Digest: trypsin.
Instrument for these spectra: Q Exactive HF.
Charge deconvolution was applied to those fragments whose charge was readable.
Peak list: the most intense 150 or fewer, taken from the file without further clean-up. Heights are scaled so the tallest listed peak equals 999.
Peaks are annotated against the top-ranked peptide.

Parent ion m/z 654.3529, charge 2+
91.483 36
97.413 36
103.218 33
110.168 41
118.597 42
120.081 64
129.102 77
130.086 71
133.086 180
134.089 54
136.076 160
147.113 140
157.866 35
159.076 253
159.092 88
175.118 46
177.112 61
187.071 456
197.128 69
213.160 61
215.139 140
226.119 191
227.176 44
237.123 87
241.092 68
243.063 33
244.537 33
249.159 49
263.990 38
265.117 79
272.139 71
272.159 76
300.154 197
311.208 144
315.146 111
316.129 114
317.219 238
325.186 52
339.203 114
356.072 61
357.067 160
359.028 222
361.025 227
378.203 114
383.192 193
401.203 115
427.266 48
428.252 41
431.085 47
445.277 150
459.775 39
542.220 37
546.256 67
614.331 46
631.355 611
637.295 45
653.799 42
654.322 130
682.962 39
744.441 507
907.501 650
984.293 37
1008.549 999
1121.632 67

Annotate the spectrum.
ion	m/z
y1+ +K	147.11
y3+ +GL	317.22
y4+ +Q	445.28
y5+ +W	631.36
y6+ +L	744.44
y7+ +Y	907.50
y8+ +T	1008.55
y9+ +I	1121.63
b2+ +DA	187.07
b3+ +I	300.15
b4+ +T	401.20
y1-H2O+	129.10
y1-NH3+	130.09
y4-H2O+	427.27
y4-NH3+	428.25
y5-NH3+	614.33
b4-H2O+	383.19
b5-H2O+	546.26
a2+	159.08
a3+	272.16
int(IT-H2O)	197.13
int(IT)	215.14
int(TY-CO)	237.12
int(TY)	265.12
int(WQ)	315.15
int(ITY)	378.20
immonium Y	136.08
immonium W	159.09

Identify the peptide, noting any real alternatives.
DAITYLWQGLK 99%